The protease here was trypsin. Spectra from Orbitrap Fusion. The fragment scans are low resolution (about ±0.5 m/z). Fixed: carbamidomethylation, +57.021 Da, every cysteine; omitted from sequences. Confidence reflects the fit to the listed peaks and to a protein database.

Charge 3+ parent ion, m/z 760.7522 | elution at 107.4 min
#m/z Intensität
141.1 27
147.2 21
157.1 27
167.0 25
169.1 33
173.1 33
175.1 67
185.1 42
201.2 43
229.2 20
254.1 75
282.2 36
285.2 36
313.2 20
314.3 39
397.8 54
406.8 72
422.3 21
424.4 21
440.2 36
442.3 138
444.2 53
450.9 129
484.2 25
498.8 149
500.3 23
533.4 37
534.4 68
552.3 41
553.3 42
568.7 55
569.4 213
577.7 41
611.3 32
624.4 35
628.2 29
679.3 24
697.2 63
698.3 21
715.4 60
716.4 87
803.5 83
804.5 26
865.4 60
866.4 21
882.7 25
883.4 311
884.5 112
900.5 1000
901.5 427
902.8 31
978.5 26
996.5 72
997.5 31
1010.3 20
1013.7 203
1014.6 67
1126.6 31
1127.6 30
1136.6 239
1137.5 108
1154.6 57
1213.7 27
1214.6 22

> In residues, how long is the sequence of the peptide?
23 amino acid residues.

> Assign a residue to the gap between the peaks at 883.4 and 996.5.
The gap equals 113.1 and corresponds to leucine or isoleucine (L/I), which has a residue mass of 113.1.

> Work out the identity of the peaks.
m/z 175.1: y1
m/z 569.4: y5
m/z 285.2: y5(2+)
m/z 716.4: y6
m/z 803.5: y7
m/z 900.5: y8
m/z 450.9: y8(2+)
m/z 1013.7: y9
m/z 1213.7: y11
m/z 229.2: b2
m/z 444.2: b5
m/z 715.4: b8
m/z 883.4: b10
m/z 442.3: b10(2+)
m/z 996.5: b11
m/z 498.8: b11(2+)
m/z 534.4: b12(2+)
m/z 1154.6: b13
m/z 157.1: y1-H2O
m/z 865.4: b10-H2O
m/z 978.5: b11-H2O
m/z 1136.6: b13-H2O
m/z 804.5: y7 13C
m/z 866.4: b10-H2O 13C
m/z 884.5: b10 13C
m/z 901.5: y8 13C
m/z 997.5: b11 13C
m/z 1014.6: y9 13C
m/z 1137.5: b13-H2O 13C
m/z 1214.6: y11 13C

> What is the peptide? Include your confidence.
MPGGTPSSPALASILPSFPALLR, probability 98%